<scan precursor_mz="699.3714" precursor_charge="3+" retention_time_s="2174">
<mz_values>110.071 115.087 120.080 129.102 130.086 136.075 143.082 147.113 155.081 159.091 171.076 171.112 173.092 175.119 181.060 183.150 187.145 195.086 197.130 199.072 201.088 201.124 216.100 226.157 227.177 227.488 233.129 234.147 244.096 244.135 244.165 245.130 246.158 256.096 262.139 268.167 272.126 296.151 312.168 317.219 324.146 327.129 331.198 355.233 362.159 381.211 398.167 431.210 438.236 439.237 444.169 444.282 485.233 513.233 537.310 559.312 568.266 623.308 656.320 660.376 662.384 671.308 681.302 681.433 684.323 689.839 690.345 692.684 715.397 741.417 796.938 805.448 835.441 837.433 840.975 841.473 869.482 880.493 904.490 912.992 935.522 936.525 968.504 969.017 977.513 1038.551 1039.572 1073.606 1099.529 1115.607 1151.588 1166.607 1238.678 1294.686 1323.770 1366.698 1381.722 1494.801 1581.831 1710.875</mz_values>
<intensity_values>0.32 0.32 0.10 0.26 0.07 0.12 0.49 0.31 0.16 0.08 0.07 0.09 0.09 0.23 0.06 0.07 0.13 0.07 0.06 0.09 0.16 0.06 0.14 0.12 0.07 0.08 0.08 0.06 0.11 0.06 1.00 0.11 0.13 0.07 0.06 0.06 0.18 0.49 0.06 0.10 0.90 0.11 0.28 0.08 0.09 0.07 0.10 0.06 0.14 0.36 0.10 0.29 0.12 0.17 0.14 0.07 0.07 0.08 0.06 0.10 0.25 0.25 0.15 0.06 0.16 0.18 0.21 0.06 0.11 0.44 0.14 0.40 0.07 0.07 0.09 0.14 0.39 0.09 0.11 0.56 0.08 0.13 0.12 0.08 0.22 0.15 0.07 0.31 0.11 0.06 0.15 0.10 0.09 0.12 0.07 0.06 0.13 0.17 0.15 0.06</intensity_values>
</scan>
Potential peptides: {"AAESGAQSAPLRLEGVDISPK": 0.99}
Modifications: none; Mass error: +0.7 ppm; Share of listed intensity explained: 43%; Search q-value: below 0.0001; Protein match: Peptidyl-prolyl cis-trans isomerase FKBP4 (FKBP4, Q9TRY0); Position in protein: 8-28
Fragment matches: 115.087 = a2, 129.102 = y1-H2O, 130.086 = y1-NH3, 143.082 = b2, 147.113 = y1, 216.100 = internal SGA, 226.157 = y2-H2O, 244.165 = y2, 272.126 = b3, 331.198 = y3, 398.167 = b5-H2O, 444.282 = y4, 559.312 = y5, 662.384 = y12 2+, 715.397 = y7, 741.417 = y14 2+, 796.938 = y15-NH3 2+, 805.448 = y15 2+, 840.975 = y16 2+, 841.473 = y16 2+ isotope, 869.482 = y17 2+, 904.490 = y18-NH3 2+, 912.992 = y18 2+, 968.504 = y19-H2O 2+, 969.017 = y19-NH3 2+, 977.513 = y19 2+, 1323.770 = y12, 1381.722 = b14

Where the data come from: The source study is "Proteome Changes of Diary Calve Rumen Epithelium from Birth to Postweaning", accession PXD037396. Organism(s): Bos taurus. Conditions of this sample: strain: Holstein; material: rumen epithelium. The enzyme used for digestion was trypsin. The fragmentation method was HCD, and the measurements were made on Q Exactive HF.